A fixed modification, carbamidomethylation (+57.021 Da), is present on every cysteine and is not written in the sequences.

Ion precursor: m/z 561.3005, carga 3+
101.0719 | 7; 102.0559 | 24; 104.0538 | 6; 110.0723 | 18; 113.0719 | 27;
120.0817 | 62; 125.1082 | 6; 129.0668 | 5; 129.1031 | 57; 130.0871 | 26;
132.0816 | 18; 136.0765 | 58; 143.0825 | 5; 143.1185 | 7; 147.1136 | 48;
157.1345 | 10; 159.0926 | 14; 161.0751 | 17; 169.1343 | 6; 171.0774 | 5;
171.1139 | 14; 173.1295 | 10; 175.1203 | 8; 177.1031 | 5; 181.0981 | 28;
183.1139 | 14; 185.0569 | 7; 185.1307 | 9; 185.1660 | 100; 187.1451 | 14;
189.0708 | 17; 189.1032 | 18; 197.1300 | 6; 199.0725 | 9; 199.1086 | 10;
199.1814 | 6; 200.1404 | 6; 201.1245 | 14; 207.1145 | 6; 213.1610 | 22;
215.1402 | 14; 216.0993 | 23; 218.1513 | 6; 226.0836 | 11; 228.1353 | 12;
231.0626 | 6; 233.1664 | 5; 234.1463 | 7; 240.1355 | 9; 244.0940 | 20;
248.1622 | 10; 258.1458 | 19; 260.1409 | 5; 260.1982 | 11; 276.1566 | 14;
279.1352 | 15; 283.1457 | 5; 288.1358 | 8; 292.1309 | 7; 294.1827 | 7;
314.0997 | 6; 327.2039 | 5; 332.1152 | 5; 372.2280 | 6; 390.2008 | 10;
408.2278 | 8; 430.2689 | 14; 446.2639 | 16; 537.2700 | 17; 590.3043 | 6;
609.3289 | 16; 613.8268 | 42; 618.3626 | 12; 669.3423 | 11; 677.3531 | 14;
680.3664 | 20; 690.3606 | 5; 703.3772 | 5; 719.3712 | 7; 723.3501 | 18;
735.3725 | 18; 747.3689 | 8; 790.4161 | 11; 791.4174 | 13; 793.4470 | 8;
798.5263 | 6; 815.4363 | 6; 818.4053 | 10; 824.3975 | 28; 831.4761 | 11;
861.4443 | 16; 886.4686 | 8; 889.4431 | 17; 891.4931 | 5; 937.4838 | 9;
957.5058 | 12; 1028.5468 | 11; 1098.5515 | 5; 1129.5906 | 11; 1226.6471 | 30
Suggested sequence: unidentified

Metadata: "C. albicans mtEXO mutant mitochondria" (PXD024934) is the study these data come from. The specimen is from Candida albicans. The sample: material: isolated mitochondria; extract: FASP trypsin digest. Enzyme: trypsin. Fragmentation was carried out by HCD, with LTQ Orbitrap Elite as the instrument.